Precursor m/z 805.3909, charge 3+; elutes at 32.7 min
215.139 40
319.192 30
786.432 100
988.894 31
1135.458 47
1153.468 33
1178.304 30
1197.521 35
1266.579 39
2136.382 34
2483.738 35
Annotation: 319.192 y3 +ATK, 786.432 y7, 1153.468 b10, 1266.579 b11 +I, 1135.458 b10-H2O, 215.139 a2
Best candidate: EINNEHTNSNIFTNPLQEATK
Estimated confidence: 60%
Precursor neutral mass: 2413.151 Da

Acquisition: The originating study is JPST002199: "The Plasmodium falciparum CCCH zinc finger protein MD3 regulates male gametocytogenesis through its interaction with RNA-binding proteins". Sample details: organism: Plasmodium falciparum. The digest was prepared with trypsin. Fragmentation: HCD.